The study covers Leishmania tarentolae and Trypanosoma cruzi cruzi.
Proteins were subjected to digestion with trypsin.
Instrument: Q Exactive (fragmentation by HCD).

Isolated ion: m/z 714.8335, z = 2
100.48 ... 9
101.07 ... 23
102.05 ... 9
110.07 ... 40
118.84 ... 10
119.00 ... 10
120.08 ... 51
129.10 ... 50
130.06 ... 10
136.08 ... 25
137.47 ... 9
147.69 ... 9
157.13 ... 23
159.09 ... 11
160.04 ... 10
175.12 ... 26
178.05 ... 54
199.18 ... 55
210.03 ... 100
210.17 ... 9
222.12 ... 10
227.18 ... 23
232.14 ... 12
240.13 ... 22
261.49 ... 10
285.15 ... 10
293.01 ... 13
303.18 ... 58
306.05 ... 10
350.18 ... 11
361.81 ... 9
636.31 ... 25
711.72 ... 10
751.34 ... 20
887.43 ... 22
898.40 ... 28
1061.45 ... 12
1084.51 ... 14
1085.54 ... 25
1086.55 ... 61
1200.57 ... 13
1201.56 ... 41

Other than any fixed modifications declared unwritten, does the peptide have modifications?
Yes; cyclisation to pyroglutamate on the N-terminus.

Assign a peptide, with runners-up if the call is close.
(pyro)-QKQYFDAFDQR
How sure: 99%

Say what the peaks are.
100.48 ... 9 [none]
101.07 ... 23 [immonium Q]
102.05 ... 9 [none]
110.07 ... 40 [none]
118.84 ... 10 [none]
119.00 ... 10 [none]
120.08 ... 51 [immonium F]
129.10 ... 50 [none]
130.06 ... 10 [none]
136.08 ... 25 [immonium Y]
137.47 ... 9 [none]
147.69 ... 9 [none]
157.13 ... 23 [none]
159.09 ... 11 [none]
160.04 ... 10 [none]
175.12 ... 26 [y1]
178.05 ... 54 [none]
199.18 ... 55 [none]
210.03 ... 100 [none]
210.17 ... 9 [none]
222.12 ... 10 [b2-H2O]
227.18 ... 23 [none]
232.14 ... 12 [none]
240.13 ... 22 [b2]
261.49 ... 10 [none]
285.15 ... 10 [none]
293.01 ... 13 [none]
303.18 ... 58 [y2]
306.05 ... 10 [none]
350.18 ... 11 [b3-H2O]
361.81 ... 9 [none]
636.31 ... 25 [y5]
711.72 ... 10 [none]
751.34 ... 20 [y6]
887.43 ... 22 [none]
898.40 ... 28 [y7]
1061.45 ... 12 [none]
1084.51 ... 14 [none]
1085.54 ... 25 [none]
1086.55 ... 61 [none]
1200.57 ... 13 [none]
1201.56 ... 41 [none]

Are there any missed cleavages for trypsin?
Missed sites: 1, after K2.

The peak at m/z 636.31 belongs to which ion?
m/z 636.31, ion y5, the last 5 residues (AFDQR), charge 1+.